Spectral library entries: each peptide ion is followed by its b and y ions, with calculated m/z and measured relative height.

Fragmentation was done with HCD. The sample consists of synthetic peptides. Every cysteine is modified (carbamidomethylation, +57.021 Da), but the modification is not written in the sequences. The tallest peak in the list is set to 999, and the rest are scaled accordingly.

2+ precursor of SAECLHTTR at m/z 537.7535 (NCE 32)
159.076 608 b2
175.119 186 y1
288.119 219 b3
377.214 688 y3
394.198 364 y6²⁺
458.719 327 y7²⁺
494.237 483 y8²⁺
514.273 999 y4
627.357 599 y5
698.293 173 b6
787.388 783 y6
916.431 653 y7

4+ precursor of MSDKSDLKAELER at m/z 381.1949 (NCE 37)
175.119 445 y1
304.162 143 y2
373.214 100 y6²⁺
417.246 307 y3
429.756 39 y7²⁺
487.269 15 y8²⁺
530.785 52 y9²⁺
546.288 337 y4
594.833 22 y10²⁺
617.325 999 y5
745.420 206 y6
858.504 50 y7
973.531 35 y8
1060.563 45 y9

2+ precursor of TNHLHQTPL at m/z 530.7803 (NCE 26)
132.102 3 y1
216.098 32 b2
229.155 999 y2
330.202 104 y3
353.157 58 b3
366.183 42 b6²⁺
416.707 143 b7²⁺
423.235 50 y7²⁺
458.261 15 y4
465.233 60 b8²⁺
466.241 61 b4
480.257 27 y8²⁺
595.320 26 y5
603.300 89 b5
708.404 22 y6
731.358 131 b6
832.406 444 b7
845.463 45 y7

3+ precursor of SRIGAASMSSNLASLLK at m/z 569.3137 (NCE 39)
147.113 540 y1
187.144 71 y3²⁺
244.140 107 b2
260.197 351 y2
322.180 65 b7²⁺
373.281 130 y3
414.246 62 b4
460.313 323 y4
485.283 298 b5
531.350 383 y5
556.320 487 b6
588.296 37 b12²⁺
643.352 999 b7
644.434 131 y6
758.477 156 y7
774.393 252 b8
845.509 148 y8
932.541 203 y9
948.457 43 b10
1062.500 106 b11

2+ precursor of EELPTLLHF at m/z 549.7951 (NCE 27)
166.086 107 y1
259.092 443 b2
303.145 179 y2
364.211 775 y6²⁺
372.177 62 b3
416.229 72 y3
420.753 123 y7²⁺
529.313 79 y4
630.361 134 y5
727.414 999 y6
840.498 142 y7

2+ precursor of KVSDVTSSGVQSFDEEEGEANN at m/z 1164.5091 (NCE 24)
247.104 454 y2
318.141 455 y3
529.298 225 b5
630.346 232 b6
717.378 209 b7
804.410 240 b8
960.500 914 b10
1005.942 517 b19²⁺
1041.461 599 b20²⁺
1088.558 999 b11
1098.482 280 b21²⁺
1322.659 263 b13
1368.519 207 y12
1611.641 180 y15
1824.813 244 b17

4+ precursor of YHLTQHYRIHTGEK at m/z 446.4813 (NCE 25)
147.113 86 y1
276.155 14 y2
286.145 15 y5²⁺
301.130 501 b2
333.177 22 y3
380.868 114 y9³⁺
390.693 31 b6²⁺
414.214 96 b3
434.225 81 y4
450.567 66 b10³⁺
457.237 197 y11³⁺
494.932 999 y12³⁺
502.270 280 y8²⁺
503.257 32 b12³⁺
515.261 21 b4
540.618 692 y13³⁺
546.271 296 b13³⁺
570.799 306 y9²⁺
634.828 115 y10²⁺
643.320 26 b5
675.347 49 b10²⁺
685.352 149 y11²⁺
741.894 23 y12²⁺

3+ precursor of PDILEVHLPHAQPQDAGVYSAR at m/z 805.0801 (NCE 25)
175.119 5 y1
213.087 34 b2
246.156 3 y2
326.171 43 b3
333.188 3 y3
439.255 15 b4
459.258 2 b8²⁺
496.251 5 y4
532.262 50 y10²⁺
568.298 25 b5
576.314 16 b10²⁺
596.291 2 y11²⁺
611.833 12 b11²⁺
631.810 2 y12²⁺
652.341 9 y6
667.366 22 b6
675.862 86 b12²⁺
700.339 11 y13²⁺
723.378 20 y7
724.388 9 b13²⁺
748.866 61 y14²⁺
788.418 8 b14²⁺
804.425 16 b7
805.408 999 y15²⁺
838.405 12 y8
845.931 11 b15²⁺
873.937 41 y16²⁺
881.450 5 b16²⁺
909.960 2 b17²⁺
917.509 20 b8
923.471 30 y17²⁺
966.464 4 y9
987.993 29 y18²⁺
1044.535 21 y19²⁺
1063.517 57 y10
1101.077 9 y20²⁺
1151.621 7 b10
1158.590 6 y21²⁺
1191.575 5 y11
1222.658 4 b11
1262.612 5 y12
1350.716 9 b12
1496.724 8 y14

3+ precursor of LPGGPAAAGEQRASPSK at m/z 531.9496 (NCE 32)
147.113 205 y1
211.144 89 b2
325.187 60 b4
331.198 117 y3
387.217 114 y7²⁺
418.230 47 y4
480.249 70 y9²⁺
515.767 96 y10²⁺
551.286 157 y11²⁺
586.805 80 y12²⁺
632.326 59 b14²⁺
635.331 322 y13²⁺
663.842 285 y14²⁺
692.352 999 y15²⁺
724.368 48 b16²⁺
740.879 429 y16²⁺
773.426 36 y7
959.490 90 y9
1030.528 121 y10
1101.565 48 y11

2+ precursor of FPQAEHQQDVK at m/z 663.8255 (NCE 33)
147.113 270 y1
245.128 115 b2
246.181 534 y2
361.208 67 y3
373.187 75 b3
377.696 11 y6²⁺
444.224 67 b4
489.267 62 y4
541.239 214 b9²⁺
573.267 109 b5
590.291 999 y10²⁺
617.325 110 y5
710.326 68 b6
754.384 242 y6
838.384 83 b7
883.427 179 y7
954.464 388 y8
966.443 37 b8
1081.470 291 b9
1082.522 272 y9
1179.575 38 y10
1180.538 78 b10

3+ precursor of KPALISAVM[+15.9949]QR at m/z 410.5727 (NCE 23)
175.119 35 y1
225.610 55 y3²⁺
226.155 35 b2
275.144 355 y4²⁺
297.192 51 b3
303.178 169 y2
305.700 78 b6²⁺
310.663 132 y5²⁺
341.218 38 b7²⁺
354.179 195 y6²⁺
390.753 21 b8²⁺
410.276 697 b4
410.721 58 y7²⁺
450.213 999 y3
464.270 9 b9²⁺
523.360 474 b5
549.281 656 y4
610.392 260 b6
620.318 329 y5
681.429 689 b7
707.350 395 y6
780.498 74 b8
820.435 7 y7